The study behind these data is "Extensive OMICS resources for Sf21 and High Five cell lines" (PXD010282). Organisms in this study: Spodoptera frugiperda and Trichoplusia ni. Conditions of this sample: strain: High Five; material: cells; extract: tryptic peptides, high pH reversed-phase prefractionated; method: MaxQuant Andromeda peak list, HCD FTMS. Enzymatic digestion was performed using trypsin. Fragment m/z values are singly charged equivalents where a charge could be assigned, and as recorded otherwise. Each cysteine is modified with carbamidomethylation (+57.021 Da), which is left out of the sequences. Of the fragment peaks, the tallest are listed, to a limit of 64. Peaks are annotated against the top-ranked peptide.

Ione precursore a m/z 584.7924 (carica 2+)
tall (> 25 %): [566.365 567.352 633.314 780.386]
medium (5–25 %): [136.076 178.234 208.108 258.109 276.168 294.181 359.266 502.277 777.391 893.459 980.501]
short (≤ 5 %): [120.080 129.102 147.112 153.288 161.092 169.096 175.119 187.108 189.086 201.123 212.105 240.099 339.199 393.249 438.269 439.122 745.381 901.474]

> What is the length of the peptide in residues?
The peptide is 11 residues long.

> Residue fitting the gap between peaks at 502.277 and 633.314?
The two peaks differ by 131.037; this matches methionine (M), residue mass 131.040.

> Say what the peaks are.
175.119 y1 +R, 502.277 y5, 633.314 y6 +M, 780.386 y7 +F, 893.459 y8 +L, 980.501 y9 +S, 189.086 b2 +ST, 258.109 b3-H2O, 161.092 a2, 120.080 immonium F

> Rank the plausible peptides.
1. STSLFMGGNVR (near certain)